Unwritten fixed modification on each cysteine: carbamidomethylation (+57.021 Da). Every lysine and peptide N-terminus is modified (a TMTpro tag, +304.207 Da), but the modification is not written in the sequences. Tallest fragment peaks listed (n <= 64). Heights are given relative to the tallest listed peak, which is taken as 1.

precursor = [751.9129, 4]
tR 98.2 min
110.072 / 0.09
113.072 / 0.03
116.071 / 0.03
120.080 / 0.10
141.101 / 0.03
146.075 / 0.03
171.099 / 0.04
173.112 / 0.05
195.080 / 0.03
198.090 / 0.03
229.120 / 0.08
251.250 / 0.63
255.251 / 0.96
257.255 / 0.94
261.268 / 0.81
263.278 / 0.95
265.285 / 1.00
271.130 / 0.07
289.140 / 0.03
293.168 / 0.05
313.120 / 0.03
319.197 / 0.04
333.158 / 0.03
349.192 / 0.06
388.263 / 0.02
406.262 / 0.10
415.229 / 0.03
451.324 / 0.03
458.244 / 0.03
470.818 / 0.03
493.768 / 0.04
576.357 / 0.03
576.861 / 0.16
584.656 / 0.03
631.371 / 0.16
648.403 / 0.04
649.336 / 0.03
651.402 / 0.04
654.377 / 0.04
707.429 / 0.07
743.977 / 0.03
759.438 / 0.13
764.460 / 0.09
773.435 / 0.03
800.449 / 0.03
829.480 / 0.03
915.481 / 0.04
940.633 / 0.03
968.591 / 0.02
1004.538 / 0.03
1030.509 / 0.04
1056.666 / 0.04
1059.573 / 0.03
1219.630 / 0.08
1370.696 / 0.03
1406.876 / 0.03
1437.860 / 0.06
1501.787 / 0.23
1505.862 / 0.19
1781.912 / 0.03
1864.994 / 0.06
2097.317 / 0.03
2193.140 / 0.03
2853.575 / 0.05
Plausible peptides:
  TPQQSSASQQMLNFPDKGK	90%
Mods: only the fixed ones | Chemical formula: C112[13C]21H217N29[15N]6O40S | Calculated monoisotopic mass: 3003.6269 Da | Mass error: -1.5 ppm | Matched intensity: 12% | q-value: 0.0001 | Protein: SWI/SNF complex subunit SMARCC2 isoform X20 (Smarcc2, A0A9J7J9G1) | Taxon: Cricetulus griseus | Neutral mass: 3003.622 Da
Explained peaks: immonium F = 120.080 | b1 = 406.262 | y1 = 451.324 | y3^2+ = 470.818 | y5^2+ = 576.861 | b3 = 631.371 | y7^2+ = 707.429 | b4 = 759.438 | y9^2+ = 829.480 | b6-18 = 915.481 | y3 = 940.633 | b7 = 1004.538 | b9 = 1219.630

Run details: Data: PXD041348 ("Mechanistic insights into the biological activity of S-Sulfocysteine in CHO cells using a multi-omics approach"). The biological material was derived from Cricetulus griseus. The protease used was trypsin. Run on timsTOF Pro.